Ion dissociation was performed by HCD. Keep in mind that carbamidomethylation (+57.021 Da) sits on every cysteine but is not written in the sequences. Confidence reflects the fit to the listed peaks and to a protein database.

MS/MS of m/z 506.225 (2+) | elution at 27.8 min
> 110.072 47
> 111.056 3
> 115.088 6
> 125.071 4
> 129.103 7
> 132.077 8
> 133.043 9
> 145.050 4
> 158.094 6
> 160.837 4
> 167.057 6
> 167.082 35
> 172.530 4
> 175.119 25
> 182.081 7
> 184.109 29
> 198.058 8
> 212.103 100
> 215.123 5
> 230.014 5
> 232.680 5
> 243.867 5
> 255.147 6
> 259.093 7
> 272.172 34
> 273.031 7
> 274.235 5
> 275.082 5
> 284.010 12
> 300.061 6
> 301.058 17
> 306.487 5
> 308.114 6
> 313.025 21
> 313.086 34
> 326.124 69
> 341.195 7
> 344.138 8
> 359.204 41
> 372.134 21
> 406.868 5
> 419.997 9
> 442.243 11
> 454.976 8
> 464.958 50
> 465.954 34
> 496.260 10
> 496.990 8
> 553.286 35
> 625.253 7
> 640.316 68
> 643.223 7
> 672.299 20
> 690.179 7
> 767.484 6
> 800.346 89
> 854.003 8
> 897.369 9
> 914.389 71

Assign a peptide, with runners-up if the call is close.
PNCSGHSPR
Confidence: firm
Alternatives: none in contention

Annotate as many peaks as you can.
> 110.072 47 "imm H"
> 111.056 3 "unassigned"
> 115.088 6 "unassigned"
> 125.071 4 "unassigned"
> 129.103 7 "unassigned"
> 132.077 8 "unassigned"
> 133.043 9 "imm C(cam)"
> 145.050 4 "unassigned"
> 158.094 6 "y1-NH3"
> 160.837 4 "unassigned"
> 167.057 6 "unassigned"
> 167.082 35 "unassigned"
> 172.530 4 "unassigned"
> 175.119 25 "y1"
> 182.081 7 "unassigned"
> 184.109 29 "a2"
> 198.058 8 "unassigned"
> 212.103 100 "b2"
> 215.123 5 "unassigned"
> 230.014 5 "unassigned"
> 232.680 5 "unassigned"
> 243.867 5 "unassigned"
> 255.147 6 "y2-NH3"
> 259.093 7 "unassigned"
> 272.172 34 "y2"
> 273.031 7 "unassigned"
> 274.235 5 "unassigned"
> 275.082 5 "int NC"
> 284.010 12 "unassigned"
> 300.061 6 "unassigned"
> 301.058 17 "unassigned"
> 306.487 5 "unassigned"
> 308.114 6 "unassigned"
> 313.025 21 "unassigned"
> 313.086 34 "unassigned"
> 326.124 69 "unassigned"
> 341.195 7 "y3-H2O"
> 344.138 8 "a3"
> 359.204 41 "y3"
> 372.134 21 "b3"
> 406.868 5 "unassigned"
> 419.997 9 "unassigned"
> 442.243 11 "unassigned"
> 454.976 8 "unassigned"
> 464.958 50 "unassigned"
> 465.954 34 "unassigned"
> 496.260 10 "y4"
> 496.990 8 "unassigned"
> 553.286 35 "y5"
> 625.253 7 "unassigned"
> 640.316 68 "y6"
> 643.223 7 "unassigned"
> 672.299 20 "unassigned"
> 690.179 7 "unassigned"
> 767.484 6 "unassigned"
> 800.346 89 "y7"
> 854.003 8 "unassigned"
> 897.369 9 "y8-NH3"
> 914.389 71 "y8"

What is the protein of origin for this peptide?
Microprocessor complex subunit DGCR8 (DGCR8, Q8WYQ5), residues 89 to 97.

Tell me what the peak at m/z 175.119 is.
Peak m/z 175.119 -> y1: the last residue (R), charge 1+.

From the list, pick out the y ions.
y1, y2, y3, y4, y5, y6, y7 and y8.

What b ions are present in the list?
b2 and b3.